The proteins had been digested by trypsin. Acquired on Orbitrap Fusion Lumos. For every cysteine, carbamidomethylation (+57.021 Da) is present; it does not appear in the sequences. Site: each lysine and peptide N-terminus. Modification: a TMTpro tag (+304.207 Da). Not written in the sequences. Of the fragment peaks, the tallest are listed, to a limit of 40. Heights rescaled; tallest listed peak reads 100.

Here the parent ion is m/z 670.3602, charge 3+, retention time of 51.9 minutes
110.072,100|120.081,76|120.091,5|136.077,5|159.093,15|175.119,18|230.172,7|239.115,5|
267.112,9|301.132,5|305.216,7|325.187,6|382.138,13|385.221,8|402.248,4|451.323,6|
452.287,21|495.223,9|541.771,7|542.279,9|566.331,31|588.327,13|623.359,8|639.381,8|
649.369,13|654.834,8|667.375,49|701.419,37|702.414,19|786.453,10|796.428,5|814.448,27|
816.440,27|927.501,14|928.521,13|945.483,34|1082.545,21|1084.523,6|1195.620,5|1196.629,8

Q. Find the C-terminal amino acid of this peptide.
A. R, arginine.

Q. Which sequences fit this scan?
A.
#1 FNTFIHEDIWNIR: 99%

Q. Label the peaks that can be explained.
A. 110.072 (Imm-H); 120.081 (Imm-F); 159.093 (Imm-W); 175.119 (y1); 239.115 (int(HE-CO)); 267.112 (int(HE)); 301.132 (int(WN)); 305.216 (cleaved tag); 382.138 (int(HED)); 385.221 (y3-NH3); 402.248 (y3); 452.287 (b1); 495.223 (int(IHED)); 541.771 (y8++); 566.331 (b2); 588.327 (y4); 639.381 (a3); 649.369 (b3-H2O); 654.834 (b8++); 667.375 (b3); 701.419 (y5); 786.453 (a4); 796.428 (b4-H2O); 814.448 (b4); 816.440 (y6); 945.483 (y7); 1082.545 (y8); 1195.620 (y9)

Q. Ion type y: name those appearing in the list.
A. y1, y3, y4, y5, y6, y7, y8 and y9.

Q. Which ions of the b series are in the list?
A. b1, b2, b3, b4 and b8.

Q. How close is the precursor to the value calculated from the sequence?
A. m/z calculated: 670.3570. Resulting error: +4.8 ppm.